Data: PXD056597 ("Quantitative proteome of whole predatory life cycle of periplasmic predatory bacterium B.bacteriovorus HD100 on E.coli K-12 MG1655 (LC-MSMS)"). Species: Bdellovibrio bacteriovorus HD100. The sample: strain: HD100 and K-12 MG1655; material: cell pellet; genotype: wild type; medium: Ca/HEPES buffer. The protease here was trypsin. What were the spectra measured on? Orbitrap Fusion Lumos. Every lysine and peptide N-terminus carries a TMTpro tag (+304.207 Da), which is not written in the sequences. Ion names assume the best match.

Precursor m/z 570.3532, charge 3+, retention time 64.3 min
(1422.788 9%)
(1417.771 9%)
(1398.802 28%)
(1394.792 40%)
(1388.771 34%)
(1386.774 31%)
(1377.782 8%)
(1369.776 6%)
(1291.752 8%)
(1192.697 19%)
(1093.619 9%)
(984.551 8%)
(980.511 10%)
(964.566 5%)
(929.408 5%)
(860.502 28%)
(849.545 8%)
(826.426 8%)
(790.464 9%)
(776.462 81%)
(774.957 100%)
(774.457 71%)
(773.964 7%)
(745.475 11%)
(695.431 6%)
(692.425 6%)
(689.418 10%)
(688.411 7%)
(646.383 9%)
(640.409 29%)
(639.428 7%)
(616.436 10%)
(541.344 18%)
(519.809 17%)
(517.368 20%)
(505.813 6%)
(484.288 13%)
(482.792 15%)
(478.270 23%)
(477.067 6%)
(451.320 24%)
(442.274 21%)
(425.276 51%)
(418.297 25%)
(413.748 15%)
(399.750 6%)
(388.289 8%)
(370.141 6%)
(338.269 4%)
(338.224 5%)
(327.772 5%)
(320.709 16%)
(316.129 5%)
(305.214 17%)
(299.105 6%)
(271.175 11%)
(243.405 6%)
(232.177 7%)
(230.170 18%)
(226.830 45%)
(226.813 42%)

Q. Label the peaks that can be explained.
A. 849.545 is y4, 425.276 is y4^2, 964.566 is y5 +D, 482.792 is y5^2, 1093.619 is y6 +E, 1192.697 is y7 +V, 1291.752 is y8 +V, 646.383 is y8^2, 418.297 is b1 +L, 517.368 is b2 +V, 616.436 is b3 +V, 745.475 is b4 +E, 860.502 is b5 +D, 305.214 is intact tag

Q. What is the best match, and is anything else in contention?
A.
1) LVVEDLKER, secure, 99%